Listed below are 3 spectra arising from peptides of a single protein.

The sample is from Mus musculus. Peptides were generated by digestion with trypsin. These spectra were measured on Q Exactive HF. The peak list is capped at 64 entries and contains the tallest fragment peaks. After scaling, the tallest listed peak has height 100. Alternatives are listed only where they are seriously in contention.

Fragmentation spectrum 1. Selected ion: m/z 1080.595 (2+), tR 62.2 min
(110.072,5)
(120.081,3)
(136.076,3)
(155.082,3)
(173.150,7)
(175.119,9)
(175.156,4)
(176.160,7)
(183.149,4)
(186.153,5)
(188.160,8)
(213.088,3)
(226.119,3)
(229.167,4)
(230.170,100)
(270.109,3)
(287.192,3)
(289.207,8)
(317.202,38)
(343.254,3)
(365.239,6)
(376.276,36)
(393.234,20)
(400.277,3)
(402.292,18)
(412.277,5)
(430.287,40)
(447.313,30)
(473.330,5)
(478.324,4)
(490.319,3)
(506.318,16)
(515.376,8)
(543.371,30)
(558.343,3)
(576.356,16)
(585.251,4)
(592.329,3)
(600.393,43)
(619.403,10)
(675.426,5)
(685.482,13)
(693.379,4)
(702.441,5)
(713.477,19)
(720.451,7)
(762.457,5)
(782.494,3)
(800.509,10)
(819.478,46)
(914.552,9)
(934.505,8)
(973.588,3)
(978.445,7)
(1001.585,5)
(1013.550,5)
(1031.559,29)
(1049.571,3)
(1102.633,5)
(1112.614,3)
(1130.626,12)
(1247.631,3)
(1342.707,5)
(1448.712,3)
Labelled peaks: 376.276 y1 +K[TMT6plex], 447.313 y2 +A, 576.356 y3 +E, 675.426 y4 +V, 762.457 y5 +S, 819.478 y6 +G, 317.202 b1 +[TMT6plex]-S, 430.287 b2 +L, 543.371 b3 +L, 600.393 b4 +G, 713.477 b5 +L, 800.509 b6 +S, 914.552 b7 +N, 1001.585 b8 +S, 1130.626 b9 +E, 558.343 y3-H2O, 1013.550 y8-NH3, 412.277 b2-H2O, 782.494 b6-H2O, 1112.614 b9-H2O, 289.207 a1, 402.292 a2, 515.376 a3, 685.482 a5, 973.588 a8, 1102.633 a9, 230.170 cleaved tag
Suggested sequence: [TMT6plex]-SLLGLSNSEPNGSVEAK[TMT6plex]
ID confidence: 90%

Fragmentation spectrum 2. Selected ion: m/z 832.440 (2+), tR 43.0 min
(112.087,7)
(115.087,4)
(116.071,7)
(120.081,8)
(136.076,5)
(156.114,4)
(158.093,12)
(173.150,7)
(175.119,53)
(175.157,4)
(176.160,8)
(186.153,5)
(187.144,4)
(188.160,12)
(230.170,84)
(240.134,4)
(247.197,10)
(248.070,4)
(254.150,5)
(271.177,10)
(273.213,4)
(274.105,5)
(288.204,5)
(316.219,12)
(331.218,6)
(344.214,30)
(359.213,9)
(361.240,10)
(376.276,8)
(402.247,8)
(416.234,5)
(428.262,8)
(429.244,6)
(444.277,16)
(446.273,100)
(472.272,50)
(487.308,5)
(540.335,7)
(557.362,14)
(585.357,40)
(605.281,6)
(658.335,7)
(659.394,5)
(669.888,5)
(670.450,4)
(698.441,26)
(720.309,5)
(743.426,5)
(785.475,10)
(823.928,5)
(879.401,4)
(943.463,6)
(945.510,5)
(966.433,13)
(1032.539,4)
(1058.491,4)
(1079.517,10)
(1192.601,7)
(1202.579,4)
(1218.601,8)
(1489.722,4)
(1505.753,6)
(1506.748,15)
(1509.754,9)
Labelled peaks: 175.119 y1 +R, 288.204 y2 +I, 446.273 y4 +GT, 879.401 y8, 966.433 y9 +S, 1079.517 y10 +L, 1192.601 y11 +L, 344.214 b1 +[TMT6plex]-N, 472.272 b2 +Q, 585.357 b3 +L, 698.441 b4 +L, 785.475 b5 +S, 945.510 b6 +C[Carbamidomethyl], 1032.539 b7 +S, 1218.601 b9 +AD, 158.093 y1-NH3, 271.177 y2-NH3, 428.262 y4-H2O, 429.244 y4-NH3, 316.219 a1, 444.277 a2, 557.362 a3, 670.450 a4, 823.928 p-NH3++, 248.070 int(SC[Carbamidomethyl]), 274.105 int(SAD), 112.087 imm. R-NH3, 230.170 cleaved tag
Suggested sequence: [TMT6plex]-NQLLSC[Carbamidomethyl]SADGTIR
ID confidence: 99%

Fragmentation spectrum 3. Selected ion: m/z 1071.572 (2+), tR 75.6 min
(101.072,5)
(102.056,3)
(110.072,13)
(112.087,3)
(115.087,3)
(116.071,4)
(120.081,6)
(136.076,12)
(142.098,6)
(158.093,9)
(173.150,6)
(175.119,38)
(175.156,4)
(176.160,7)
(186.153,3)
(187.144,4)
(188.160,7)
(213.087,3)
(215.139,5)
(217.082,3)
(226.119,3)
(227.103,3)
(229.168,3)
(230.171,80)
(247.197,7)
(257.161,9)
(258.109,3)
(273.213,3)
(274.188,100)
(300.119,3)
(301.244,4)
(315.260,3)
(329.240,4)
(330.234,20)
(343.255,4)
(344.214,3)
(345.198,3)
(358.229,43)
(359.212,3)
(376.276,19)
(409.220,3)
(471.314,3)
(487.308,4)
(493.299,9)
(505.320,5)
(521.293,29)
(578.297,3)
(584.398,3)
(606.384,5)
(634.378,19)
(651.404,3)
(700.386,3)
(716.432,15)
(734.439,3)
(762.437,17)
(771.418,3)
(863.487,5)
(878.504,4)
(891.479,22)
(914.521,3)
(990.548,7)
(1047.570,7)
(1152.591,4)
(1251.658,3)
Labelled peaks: 175.119 y1 +R, 274.188 y2 +V, 716.432 y6, 1152.591 y10, 1251.658 y11 +V, 358.229 b1 +[TMT6plex]-Q, 521.293 b2 +Y, 634.378 b3 +L, 762.437 b4 +Q, 891.479 b5 +E, 990.548 b6 +V, 1047.570 b7 +G, 158.093 y1-NH3, 257.161 y2-NH3, 330.234 a1, 493.299 a2, 606.384 a3, 734.439 a4, 863.487 a5, 187.144 int(TI-CO), 215.139 int(TI), 217.082 int(TD), 258.109 int(QE), 101.072 imm. Q, 102.056 imm. E, 112.087 imm. R-NH3, 136.076 imm. Y, 230.171 cleaved tag
Suggested sequence: [TMT6plex]-QYLQEVGYTDTILDVR
ID confidence: 99%

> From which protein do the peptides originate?
Striatin-3 (Strn3, Q9ERG2).

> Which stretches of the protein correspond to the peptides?
QYLQEVGYTDTILDVR (181-196), SLLGLSNSEPNGSVEAK (202-218), NQLLSCSADGTIR (598-610).

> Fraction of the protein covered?
46/796 residues (6%).